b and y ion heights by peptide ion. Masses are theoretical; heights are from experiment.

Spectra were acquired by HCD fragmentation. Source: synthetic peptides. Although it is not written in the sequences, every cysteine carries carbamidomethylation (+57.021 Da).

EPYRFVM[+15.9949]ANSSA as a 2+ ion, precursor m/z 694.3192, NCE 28
177.087 100 y2
264.119 52 y3
378.162 19 y4
449.199 21 y5
546.267 14 b4
562.763 21 b9++
596.234 17 y6
606.279 48 b10++
693.336 10 b5
792.404 62 b6
939.439 62 b7
998.472 10 y9
1010.476 43 b8
1124.519 71 b9
1161.536 21 y10
1211.551 29 b10

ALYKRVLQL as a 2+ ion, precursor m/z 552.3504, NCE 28
185.128 38 b2
260.160 25 y2
460.290 100 y7++
486.803 50 b8++
516.832 38 y8++
628.414 25 y5
756.509 50 y6
844.540 50 b7
919.572 100 y7

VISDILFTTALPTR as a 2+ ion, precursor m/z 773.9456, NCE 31
175.119 5 y1
213.160 43 b2
276.167 1 y2
300.192 8 b3
373.219 56 y3
415.219 61 b4
486.303 26 y4
510.298 7 y9++
528.303 34 b5
557.341 20 y5
641.387 8 b6
658.388 30 y6
759.436 63 y7
788.455 3 b7
889.503 2 b8
906.504 100 y8
1019.588 83 y9
1132.672 14 y10
1247.699 10 y11
1334.731 56 y12
1447.816 1 y13

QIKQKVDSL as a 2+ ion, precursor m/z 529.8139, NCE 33
132.102 25 y1
219.134 65 y2
242.150 13 b2
334.161 11 y3
363.237 2 b6++
370.245 5 b3
409.243 24 y7++
420.751 6 b7++
464.267 48 b8++
465.785 8 y8++
498.303 29 b4
561.324 39 y5
626.398 3 b5
689.383 28 y6
725.467 5 b6
817.478 100 y7
840.494 4 b7
927.526 4 b8
930.562 7 y8

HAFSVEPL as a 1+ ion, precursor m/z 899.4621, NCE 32
209.103 92 b2
229.155 31 y2
356.172 53 b3
443.204 26 b4
542.272 25 b5
671.315 100 b6

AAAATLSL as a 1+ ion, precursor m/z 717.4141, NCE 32
132.102 1 y1
143.081 24 b2
214.119 100 b3
219.134 48 y2
285.156 49 b4
332.218 8 y3
386.203 62 b5
433.266 8 y4
499.287 18 b6
586.320 10 b7

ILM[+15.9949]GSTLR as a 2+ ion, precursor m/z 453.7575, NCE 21
175.119 2 y1
227.175 44 b2
340.673 27 y6++
374.211 17 b3
389.251 3 y3
397.215 52 y7++
476.283 4 y4
533.304 52 y5
680.340 100 y6
793.424 13 y7

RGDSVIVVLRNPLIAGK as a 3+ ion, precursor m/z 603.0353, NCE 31
147.113 50 y1
204.134 67 y2
275.171 67 y3
329.157 17 b3
388.255 17 y4
515.257 17 b5
548.335 17 b10++
605.357 67 b11++
628.341 17 b6
710.425 83 b13++
727.410 8 b7
766.967 100 b14++
802.486 75 b15++
830.996 42 b16++

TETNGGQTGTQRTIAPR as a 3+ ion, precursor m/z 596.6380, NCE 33
175.119 2 y1
231.098 31 b2
272.172 3 y2
332.145 3 b3
343.209 3 y3
421.254 2 y7++
456.293 1 y4
471.778 2 y8++
500.288 11 y9++
550.812 19 y10++
557.341 2 y5
614.841 9 y11++
643.352 18 y12++
671.863 57 y13++
728.884 48 y14++
779.408 100 y15++
843.930 4 y16++

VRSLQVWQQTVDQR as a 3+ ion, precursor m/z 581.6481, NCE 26
175.119 3 y1
256.177 1 b2
292.679 7 b5++
303.178 34 y2
309.664 2 y5++
342.214 5 b6++
373.693 3 y6++
418.204 19 y3
435.253 19 b7++
437.723 5 y7++
456.293 5 b4
499.283 12 b8++
517.273 22 y4
530.762 7 y8++
563.312 8 b9++
584.352 35 b5
613.836 5 b10++
618.321 48 y5
683.420 100 b6
746.379 54 y6
869.499 35 b7
874.438 35 y7
997.558 13 b8
1060.517 7 y8
1125.616 3 b9